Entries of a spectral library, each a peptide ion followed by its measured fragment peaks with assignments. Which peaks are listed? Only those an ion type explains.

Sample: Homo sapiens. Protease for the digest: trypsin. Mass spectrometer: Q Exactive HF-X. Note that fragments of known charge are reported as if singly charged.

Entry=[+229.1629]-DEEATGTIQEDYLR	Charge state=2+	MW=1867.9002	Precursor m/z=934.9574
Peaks
101.071 = 0.02 = Q immonium
112.087 = 0.02 = R-NH3 immonium
136.076 = 0.05 = Y immonium
158.092 = 0.02 = y1-NH3
175.119 = 0.24 = y1
230.170 = 0.10 = cleaved tag
242.150 = 0.02 = internal IQ
271.177 = 0.04 = y2-NH3
288.203 = 0.02 = y2
345.197 = 0.14 = b1
373.135 = 0.03 = internal QED
446.245 = 0.05 = a2
451.266 = 0.30 = y3
474.239 = 0.09 = b2
566.294 = 0.04 = y4
575.288 = 0.04 = a3
603.282 = 0.13 = b3
646.325 = 0.02 = a4
674.320 = 0.07 = b4
757.356 = 0.02 = b5-H2O
775.367 = 0.04 = b5
823.395 = 0.02 = y6
832.388 = 0.04 = b6
915.423 = 0.03 = b7-H2O
1028.512 = 0.03 = b8-H2O
1046.520 = 0.03 = b8
1094.547 = 0.02 = y9
1174.583 = 0.03 = b9
1195.596 = 0.04 = y10
1266.631 = 0.04 = y11
1395.677 = 0.04 = y12
1418.646 = 0.08 = b11
1524.718 = 0.07 = y13
1868.909 = 1.00 = precursor
Estimated confidence: 99%

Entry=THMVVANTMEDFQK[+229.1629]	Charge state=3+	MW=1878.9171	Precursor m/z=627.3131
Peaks
101.071 = 0.11 = Q immonium
102.055 = 0.07 = E immonium
104.053 = 0.17 = M immonium
110.071 = 0.71 = H immonium
120.081 = 0.33 = F immonium
230.170 = 1.00 = cleaved tag
239.114 = 0.25 = b2
370.154 = 0.25 = b3
376.276 = 0.56 = y1
469.223 = 0.21 = b4
487.308 = 0.13 = y2-NH3
504.335 = 0.23 = y2
568.291 = 0.11 = b5
639.329 = 0.07 = b6
651.400 = 0.08 = y3
753.372 = 0.06 = b7
766.428 = 0.10 = y4
877.459 = 0.05 = y5-H2O
895.468 = 0.05 = y5
Estimated confidence: 99%

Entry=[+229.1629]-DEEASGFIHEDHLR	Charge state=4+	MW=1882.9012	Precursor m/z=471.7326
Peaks
102.055 = 0.32 = E immonium
110.071 = 0.88 = H immonium
120.081 = 0.56 = F immonium
158.092 = 0.07 = y1-NH3
175.119 = 0.48 = y1
230.170 = 0.48 = cleaved tag
288.203 = 0.08 = y2
292.129 = 0.13 = internal SGF
345.197 = 0.36 = b1
382.135 = 0.09 = internal HED
425.262 = 0.40 = y3
446.245 = 0.25 = a2
474.239 = 0.67 = b2
540.288 = 0.16 = y4
575.287 = 0.22 = a3
585.271 = 0.06 = b3-H2O
603.282 = 0.67 = b3
669.331 = 0.34 = y5
674.320 = 0.11 = b4
806.390 = 1.00 = y6
919.474 = 0.20 = y7
1123.564 = 0.08 = y9
1210.595 = 0.07 = y10
Estimated confidence: 99%

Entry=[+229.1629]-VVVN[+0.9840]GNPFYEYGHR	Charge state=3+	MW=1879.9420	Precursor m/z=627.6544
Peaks
110.071 = 0.55 = H immonium
112.087 = 0.06 = R-NH3 immonium
120.081 = 0.25 = F immonium
136.076 = 0.49 = Y immonium
158.092 = 0.10 = y1-NH3
175.119 = 0.69 = y1
195.087 = 0.06 = internal GH
217.133 = 0.34 = internal PF-CO
230.170 = 1.00 = cleaved tag
245.128 = 0.13 = internal PF
287.099 = 0.10 = internal N[+0.9840]GN
295.151 = 0.08 = y2-NH3
301.243 = 0.13 = a1
312.178 = 0.06 = y2
329.239 = 0.49 = b1
352.173 = 0.09 = y3-NH3
369.199 = 0.13 = y3
428.307 = 0.75 = b2
527.375 = 0.59 = b3
532.263 = 0.44 = y4
642.402 = 0.32 = b4
643.296 = 0.07 = y5-H2O
661.305 = 0.39 = y5
699.423 = 0.33 = b5
785.473 = 0.17 = a6
807.344 = 0.07 = y6-NH3
813.467 = 0.98 = b6
824.368 = 0.84 = y6
971.436 = 0.17 = y7
1040.562 = 0.15 = b8-NH3
1068.489 = 0.26 = y8
Estimated confidence: 99%

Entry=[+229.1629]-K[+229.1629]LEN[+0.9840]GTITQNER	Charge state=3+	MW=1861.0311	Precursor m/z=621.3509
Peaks
101.071 = 0.02 = Q immonium
112.087 = 0.02 = R-NH3 immonium
158.092 = 0.03 = y1-NH3
175.119 = 0.21 = y1
230.114 = 0.02 = internal TQ
230.170 = 0.16 = cleaved tag
401.178 = 0.04 = y3-NH3
546.263 = 0.02 = y4
559.432 = 0.08 = a1
587.427 = 0.09 = b1
647.311 = 0.07 = y5
672.517 = 0.07 = a2
700.511 = 0.05 = b2
760.394 = 0.03 = y6
801.560 = 0.10 = a3
829.555 = 0.18 = b3
901.444 = 0.03 = y8-NH3
918.464 = 0.58 = y8
944.582 = 0.93 = b4
1001.606 = 0.04 = b5
1015.477 = 0.03 = y9-H2O
1033.491 = 0.09 = y9
1074.656 = 0.07 = a6
1084.642 = 0.04 = b6-H2O
1102.652 = 0.18 = b6
1162.534 = 0.03 = y10
1187.742 = 0.05 = a7
1215.736 = 0.10 = b7
1275.618 = 0.04 = y11
1298.773 = 0.06 = b8-H2O
1316.786 = 0.05 = b8
1444.840 = 0.04 = b9
1558.882 = 0.03 = b10
1862.039 = 1.00 = precursor
Estimated confidence: 99%